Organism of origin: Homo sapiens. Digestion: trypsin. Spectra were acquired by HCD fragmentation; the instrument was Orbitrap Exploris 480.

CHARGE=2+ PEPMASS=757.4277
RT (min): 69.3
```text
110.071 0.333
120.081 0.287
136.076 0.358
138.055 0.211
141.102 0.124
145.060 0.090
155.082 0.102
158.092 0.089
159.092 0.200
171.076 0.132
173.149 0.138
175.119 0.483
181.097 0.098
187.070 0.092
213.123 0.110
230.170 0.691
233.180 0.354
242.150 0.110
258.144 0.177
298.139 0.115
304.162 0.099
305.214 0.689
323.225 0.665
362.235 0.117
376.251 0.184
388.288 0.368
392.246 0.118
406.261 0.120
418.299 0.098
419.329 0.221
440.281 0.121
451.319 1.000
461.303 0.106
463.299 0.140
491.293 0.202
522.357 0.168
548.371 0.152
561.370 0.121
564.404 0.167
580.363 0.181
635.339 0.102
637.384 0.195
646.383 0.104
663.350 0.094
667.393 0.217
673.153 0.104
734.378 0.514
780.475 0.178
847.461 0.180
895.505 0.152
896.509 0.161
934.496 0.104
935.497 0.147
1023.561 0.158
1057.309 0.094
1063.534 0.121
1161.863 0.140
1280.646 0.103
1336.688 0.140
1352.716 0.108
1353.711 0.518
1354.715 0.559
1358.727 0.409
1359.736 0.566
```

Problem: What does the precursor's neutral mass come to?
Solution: In daltons, 1512.841, from (m/z − 1.00728) × 2.

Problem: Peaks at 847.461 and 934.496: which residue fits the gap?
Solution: The difference is 87.035, which corresponds to serine (S), residue mass 87.032.

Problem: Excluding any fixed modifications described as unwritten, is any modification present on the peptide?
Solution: Yes, record a TMTpro tag on the N-terminus and a TMTpro tag on K7.

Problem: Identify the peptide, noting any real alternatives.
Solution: [TMTpro]-WQDLSEK[TMTpro]
Confidence: very strong, 99%
Other contenders: -

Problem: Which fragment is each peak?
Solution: {"159.09": "imm. W", "305.21": "whole tag", "451.32": "y1", "463.30": "a1", "491.29": "b1", "580.36": "y2", "667.39": "y3", "734.38": "b3", "780.48": "y4", "847.46": "b4", "895.51": "y5", "896.51": "y5 isotope", "934.50": "b5", "1023.56": "y6", "1063.53": "b6"}

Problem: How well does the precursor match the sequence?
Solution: m/z (calc) = 757.4289; error = -1.6 ppm.

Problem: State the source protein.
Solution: Putative neutrophil cytosol factor 1B (NCF1B, A6NI72), residues 33 to 39; the same sequence is also encoded elsewhere (other genes: 2).

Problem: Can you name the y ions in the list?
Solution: y1, y2, y3, y4, y5 and y6.